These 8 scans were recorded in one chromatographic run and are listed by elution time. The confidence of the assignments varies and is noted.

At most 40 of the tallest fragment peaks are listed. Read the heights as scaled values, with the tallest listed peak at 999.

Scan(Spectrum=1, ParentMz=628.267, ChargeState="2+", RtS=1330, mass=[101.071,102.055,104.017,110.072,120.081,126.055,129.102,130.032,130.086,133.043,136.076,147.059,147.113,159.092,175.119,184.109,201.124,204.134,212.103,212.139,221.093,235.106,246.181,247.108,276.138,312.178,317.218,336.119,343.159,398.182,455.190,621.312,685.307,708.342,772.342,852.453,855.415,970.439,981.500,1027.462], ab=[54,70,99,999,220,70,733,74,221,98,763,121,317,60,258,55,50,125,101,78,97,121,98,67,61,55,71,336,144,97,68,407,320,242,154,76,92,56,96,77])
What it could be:
- YGDFSPEM(ox)HR with an M+1 precursor [0.95]
Calculated monoisotopic mass: 1253.5135 Da
Intensity explained: 60%
Residues the ladder does not order: Y1-G2, P6-M8
Peak labels: [(175.119, "y(1)"), (312.178, "y(2)"), (685.307, "y(5)"), (343.159, "y(5)++"), (772.342, "y(6)"), (221.093, "b(2)"), (336.119, "b(3)"), (621.312, "y(5)-CH4SO"), (708.342, "y(6)-CH4SO"), (855.415, "y(7)-CH4SO"), (970.439, "y(8)-CH4SO"), (1027.462, "y(9)-CH4SO"), (235.106, "internal-FS"), (102.055, "imm(E)"), (110.072, "imm(H)"), (120.081, "imm(F)"), (136.076, "imm(Y)")]

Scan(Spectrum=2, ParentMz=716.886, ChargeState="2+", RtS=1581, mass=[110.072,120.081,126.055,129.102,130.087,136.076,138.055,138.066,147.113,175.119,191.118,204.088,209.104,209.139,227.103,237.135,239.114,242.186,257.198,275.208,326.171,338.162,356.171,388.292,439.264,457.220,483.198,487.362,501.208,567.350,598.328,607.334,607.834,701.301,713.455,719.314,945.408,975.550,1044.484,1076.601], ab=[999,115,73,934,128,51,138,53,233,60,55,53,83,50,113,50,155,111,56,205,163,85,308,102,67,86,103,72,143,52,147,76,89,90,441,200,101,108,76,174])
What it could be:
- FAHTFDPEVLKK with an M+1 precursor [0.99]
Calculated monoisotopic mass: 1430.7558 Da
Intensity explained: 89%
Organism: Trichuris suis
Residues the ladder does not order: F1-A2, F5-D6, P7-E8
Peak labels: [(147.113, "y(1)"), (275.208, "y(2)"), (388.292, "y(3)"), (487.362, "y(4)"), (713.455, "y(6)"), (975.550, "y(8)"), (1076.601, "y(9)"), (607.334, "y(10)++"), (356.171, "b(3)"), (457.220, "b(4)"), (719.314, "b(6)"), (945.408, "b(8)"), (1044.484, "b(9)"), (129.102, "y(1)-H2O"), (130.087, "y(1)-NH3"), (257.198, "y(2)-H2O"), (598.328, "y(10)-H2O++"), (338.162, "b(3)-H2O"), (701.301, "b(6)-H2O"), (191.118, "a(2)"), (209.104, "internal-AH"), (227.103, "internal-PE"), (239.114, "internal-HT"), (242.186, "internal-LK"), (326.171, "internal-PEV"), (501.208, "internal-HTFD"), (567.350, "internal-PEVLK"), (110.072, "imm(H)"), (120.081, "imm(F)"), (607.834, "y(10)++ iso1")]

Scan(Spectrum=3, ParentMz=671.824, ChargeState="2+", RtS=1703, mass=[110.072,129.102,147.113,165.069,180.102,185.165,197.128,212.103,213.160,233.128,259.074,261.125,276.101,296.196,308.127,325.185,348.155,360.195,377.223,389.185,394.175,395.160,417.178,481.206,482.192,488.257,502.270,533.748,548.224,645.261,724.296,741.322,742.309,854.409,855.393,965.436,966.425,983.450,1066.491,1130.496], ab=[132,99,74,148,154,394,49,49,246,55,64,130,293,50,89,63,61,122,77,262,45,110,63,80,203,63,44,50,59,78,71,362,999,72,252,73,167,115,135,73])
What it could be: unknown

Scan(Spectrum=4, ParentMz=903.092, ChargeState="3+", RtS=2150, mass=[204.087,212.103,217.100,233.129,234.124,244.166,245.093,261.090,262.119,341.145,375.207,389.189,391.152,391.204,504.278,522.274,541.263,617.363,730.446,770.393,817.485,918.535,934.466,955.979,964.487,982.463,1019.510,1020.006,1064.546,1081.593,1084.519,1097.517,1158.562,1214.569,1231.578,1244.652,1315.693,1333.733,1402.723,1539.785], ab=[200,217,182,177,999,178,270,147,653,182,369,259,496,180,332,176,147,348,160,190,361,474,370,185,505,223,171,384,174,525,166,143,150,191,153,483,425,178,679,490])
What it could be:
- NFEMEQPYQHSAYYTSLLLSER with an M+1 precursor [0.99]
Calculated monoisotopic mass: 2705.2432 Da
Intensity explained: 67%
Residues the ladder does not order: N1-F2, M4-Q6, P7-Q9, L19-R22
Peak labels: [(504.278, "y(4)"), (617.363, "y(5)"), (730.446, "y(6)"), (817.485, "y(7)"), (918.535, "y(8)"), (1081.593, "y(9)"), (1244.652, "y(10)"), (1315.693, "y(11)"), (1402.723, "y(12)"), (1539.785, "y(13)"), (770.393, "y(13)++"), (964.487, "y(16)++"), (1158.562, "y(19)++"), (262.119, "b(2)"), (955.979, "y(16)-NH3++"), (1019.510, "y(17)-H2O++"), (1020.006, "y(17)-NH3++"), (1084.519, "y(18)-NH3++"), (1214.569, "y(20)-NH3++"), (245.093, "b(2)-NH3"), (234.124, "a(2)"), (261.090, "internal-EM")]

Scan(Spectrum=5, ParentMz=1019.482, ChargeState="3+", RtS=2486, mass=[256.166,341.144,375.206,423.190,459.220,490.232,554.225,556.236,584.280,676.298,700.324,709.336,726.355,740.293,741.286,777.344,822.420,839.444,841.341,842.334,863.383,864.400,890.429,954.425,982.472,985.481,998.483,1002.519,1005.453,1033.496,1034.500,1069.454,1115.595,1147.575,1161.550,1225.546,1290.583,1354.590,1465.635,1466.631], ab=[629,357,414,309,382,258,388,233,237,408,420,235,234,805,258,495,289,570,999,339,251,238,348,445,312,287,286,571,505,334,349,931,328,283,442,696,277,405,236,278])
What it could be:
- AALMGPANIYIVDGSVQEGVDITGEMM(ox)EK with an M+2 precursor [0.75]
- AALMGPANIYIVDGSVQ(deam)EGVDITGEMM(ox)EK with an M+1 precursor [0.20]
Deamidation and a 13C precursor both add about 1 Da.
Organism: Trichuris suis
Peak labels for the leading candidate: [(423.190, "y(3)"), (554.225, "y(4)"), (740.293, "y(6)"), (841.341, "y(7)"), (954.425, "y(8)"), (1069.454, "y(9)"), (1225.546, "y(11)"), (1354.590, "y(12)"), (863.383, "y(16)++"), (256.166, "b(3)"), (726.355, "b(8)"), (839.444, "b(9)"), (1002.519, "b(10)"), (1115.595, "b(11)"), (490.232, "y(4)-CH4SO"), (676.298, "y(6)-CH4SO"), (777.344, "y(7)-CH4SO"), (890.429, "y(8)-CH4SO"), (1005.453, "y(9)-CH4SO"), (1161.550, "y(11)-CH4SO"), (1290.583, "y(12)-CH4SO"), (1465.635, "y(13)-NH3"), (709.336, "b(8)-NH3"), (822.420, "b(9)-NH3"), (985.481, "b(10)-NH3"), (1466.631, "y(13)-NH3 iso1")]

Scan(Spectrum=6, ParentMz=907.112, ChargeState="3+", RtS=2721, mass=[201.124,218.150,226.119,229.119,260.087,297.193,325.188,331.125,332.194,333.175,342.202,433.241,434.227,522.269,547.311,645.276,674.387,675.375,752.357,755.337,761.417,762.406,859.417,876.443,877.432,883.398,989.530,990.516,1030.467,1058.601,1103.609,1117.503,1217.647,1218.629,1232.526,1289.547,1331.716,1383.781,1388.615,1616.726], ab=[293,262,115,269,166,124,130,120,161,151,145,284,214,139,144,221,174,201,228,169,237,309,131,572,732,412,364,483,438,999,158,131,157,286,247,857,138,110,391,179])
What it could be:
- DLGVHTEMFSDGVLDLIDSGALTN(deam)AK [0.90]
Calculated monoisotopic mass: 2718.3058 Da
Intensity explained: 67%
Organism: Trichuris suis
Residues the ladder does not order: D1-L2, G3-H5, T6-E7, G20-A21, A25-K26
Peak labels: [(218.150, "y(2)"), (333.175, "y(3)"), (434.227, "y(4)"), (547.311, "y(5)"), (675.375, "y(7)"), (762.406, "y(8)"), (877.432, "y(9)"), (990.516, "y(10)"), (1103.609, "y(11)"), (1218.629, "y(12)"), (1331.716, "y(13)"), (229.119, "b(2)"), (522.269, "b(5)"), (752.357, "b(7)"), (883.398, "b(8)"), (1030.467, "b(9)"), (1117.503, "b(10)"), (1232.526, "b(11)"), (1289.547, "b(12)"), (645.276, "b(12)++"), (1388.615, "b(13)"), (1616.726, "b(15)"), (859.417, "y(9)-H2O"), (201.124, "a(2)"), (260.087, "internal-SDG"), (331.125, "internal-DSGA"), (342.202, "internal-LDL")]

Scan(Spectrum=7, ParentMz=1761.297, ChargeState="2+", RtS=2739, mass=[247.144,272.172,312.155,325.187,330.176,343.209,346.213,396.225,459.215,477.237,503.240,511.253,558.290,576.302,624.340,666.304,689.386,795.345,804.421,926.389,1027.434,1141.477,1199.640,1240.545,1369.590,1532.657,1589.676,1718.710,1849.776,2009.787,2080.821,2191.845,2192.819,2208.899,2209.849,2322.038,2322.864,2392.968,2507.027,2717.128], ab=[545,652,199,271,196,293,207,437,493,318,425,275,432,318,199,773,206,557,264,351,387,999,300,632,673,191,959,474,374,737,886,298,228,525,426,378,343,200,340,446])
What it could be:
- VFVTEIDPINALQAC(cam)MEGYEVNTMEYC(cam)APR with an M+1 precursor [0.98]
Calculated monoisotopic mass: 3519.5819 Da
Intensity explained: 78%
Organism: Trichuris suis
Residues the ladder does not order: V1-F2, T4-E5, P8-I9, N10-A11, C15-M16, P29-R30
Peak labels: [(272.172, "y(2)"), (343.209, "y(3)"), (503.240, "y(4)"), (666.304, "y(5)"), (795.345, "y(6)"), (926.389, "y(7)"), (1027.434, "y(8)"), (1141.477, "y(9)"), (1240.545, "y(10)"), (1369.590, "y(11)"), (1532.657, "y(12)"), (1589.676, "y(13)"), (1718.710, "y(14)"), (2009.787, "y(16)"), (2080.821, "y(17)"), (2208.899, "y(18)"), (2507.027, "y(21)"), (247.144, "b(2)"), (346.213, "b(3)"), (576.302, "b(5)"), (689.386, "b(6)"), (804.421, "b(7)"), (1199.640, "b(11)"), (2191.845, "y(18)-NH3"), (558.290, "b(5)-H2O"), (325.187, "internal-PIN"), (396.225, "internal-PINA"), (477.237, "internal-FVTE")]

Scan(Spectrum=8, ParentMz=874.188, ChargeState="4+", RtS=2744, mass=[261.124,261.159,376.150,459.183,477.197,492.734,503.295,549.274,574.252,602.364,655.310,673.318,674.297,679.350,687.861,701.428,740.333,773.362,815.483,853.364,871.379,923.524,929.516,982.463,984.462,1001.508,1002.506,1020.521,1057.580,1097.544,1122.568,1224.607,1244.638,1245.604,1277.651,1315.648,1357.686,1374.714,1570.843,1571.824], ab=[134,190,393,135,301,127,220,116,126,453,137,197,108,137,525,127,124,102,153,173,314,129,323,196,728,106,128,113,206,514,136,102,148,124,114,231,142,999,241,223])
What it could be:
- SHWIDTMLLFAMPYDTPVPGYQNNVVNTLR with an M+1 precursor [0.99]
Calculated monoisotopic mass: 3491.7006 Da
Intensity explained: 79%
Residues the ladder does not order: S1-T6, F10-A11, M12-T16, P17-V18, G20-Y21, N27-R30
Peak labels: [(503.295, "y(4)"), (602.364, "y(5)"), (701.428, "y(6)"), (815.483, "y(7)"), (929.516, "y(8)"), (1057.580, "y(9)"), (1277.651, "y(11)"), (1374.714, "y(12)"), (687.861, "y(12)++"), (1570.843, "y(14)"), (740.333, "b(6)"), (871.379, "b(7)"), (984.462, "b(8)"), (492.734, "b(8)++"), (1097.544, "b(9)"), (549.274, "b(9)++"), (1315.648, "b(11)"), (1357.686, "y(12)-NH3"), (679.350, "y(12)-NH3++"), (853.364, "b(7)-H2O"), (261.124, "internal-PY"), (261.159, "internal-LF"), (376.150, "internal-PYD"), (477.197, "internal-PYDT"), (574.252, "internal-PYDTP"), (673.318, "internal-PYDTPV")]

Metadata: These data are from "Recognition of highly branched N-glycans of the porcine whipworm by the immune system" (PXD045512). In terms of species, the sample is from Trichuris suis. For digestion, trypsin was used. Data were collected on Q Exactive.